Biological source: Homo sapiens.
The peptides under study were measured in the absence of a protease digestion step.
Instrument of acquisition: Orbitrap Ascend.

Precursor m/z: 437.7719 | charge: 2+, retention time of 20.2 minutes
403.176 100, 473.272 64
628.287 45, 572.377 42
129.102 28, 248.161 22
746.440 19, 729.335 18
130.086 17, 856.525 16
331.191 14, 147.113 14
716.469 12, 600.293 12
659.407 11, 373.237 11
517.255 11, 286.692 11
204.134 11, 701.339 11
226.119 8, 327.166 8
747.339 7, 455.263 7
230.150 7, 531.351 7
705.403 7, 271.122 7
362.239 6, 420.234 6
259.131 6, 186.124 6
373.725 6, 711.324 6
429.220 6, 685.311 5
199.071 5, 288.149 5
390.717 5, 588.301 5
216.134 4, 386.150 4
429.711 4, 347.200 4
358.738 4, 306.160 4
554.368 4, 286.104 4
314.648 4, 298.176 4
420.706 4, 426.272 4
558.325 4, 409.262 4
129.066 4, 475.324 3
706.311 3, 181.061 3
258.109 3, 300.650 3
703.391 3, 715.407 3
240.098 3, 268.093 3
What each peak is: y1 (147.113), y2 (204.134), y5 (531.351), y6 (659.407), y7 (746.440), y7^2 (373.725), b2 (216.134), b5 (558.325), y1-H2O (129.102), y1-NH3 (130.086), y2-H2O (186.124), b3-NH3 (327.166)
Best match: KSQTLLGK, 0.90
Modifications: none
Molecular formula: C38H71N11O12
Precursor error: +1.0 ppm
Bonds covered: 6 of 7
Taxon: Homo sapiens
Observed mass: 873.529 Da
Order not fixed by the main ion series: T4-L5